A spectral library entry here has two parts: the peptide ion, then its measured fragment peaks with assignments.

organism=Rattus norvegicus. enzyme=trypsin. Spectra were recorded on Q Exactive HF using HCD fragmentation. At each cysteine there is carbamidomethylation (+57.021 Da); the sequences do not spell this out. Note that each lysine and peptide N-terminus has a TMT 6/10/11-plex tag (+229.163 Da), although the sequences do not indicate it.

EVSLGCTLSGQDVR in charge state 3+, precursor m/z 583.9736
110.072[100.0]
661.328[86.1] y6+
274.188[78.0] y2+
545.314[45.7] b3+
715.421[41.4] b5+
175.119[35.2] y1+
574.296[33.0] y5+
230.171[32.7] intact tag
376.276[31.1]
658.400[27.7] b4+
875.454[25.2] b6+
774.413[23.3] y7+
136.076[22.6]
460.289[19.7]
133.043[18.9] Imm-C(cam)
527.304[18.0] b3-H2O+
120.081[17.8]
784.441[17.5]
248.181[15.8]
585.821[15.6]
893.467[13.9]
458.283[13.3] b2+
559.359[11.4]
958.488[10.4] b7-H2O+
358.213[9.9]
472.300[9.8]
976.496[9.8] b7+
476.788[9.6]
187.144[9.6]
616.383[9.4]
585.880[8.9]
101.071[8.7] Imm-Q
747.406[8.7]
666.902[8.7]
507.325[8.6]
530.355[8.3]
544.299[8.3]
463.310[8.3]
744.412[8.1]
1009.549[7.9]
158.093[7.6] y1-NH3+
359.212[7.5] b1+
171.077[7.4]
238.155[7.3]
657.898[7.1]
648.354[7.0]
159.091[6.7]
573.823[6.6]
434.243[6.6]
815.451[6.5]
443.248[6.4]
153.066[6.3]
320.698[6.2]
457.297[6.2]
557.379[6.1]
102.056[6.0] Imm-E
640.389[6.0] b4-H2O+
505.321[5.9]
586.314[5.9]
471.316[5.9]
489.362[5.9]
907.511[5.8]
562.319[5.8]
433.299[5.8]
Confidence in the match: 99%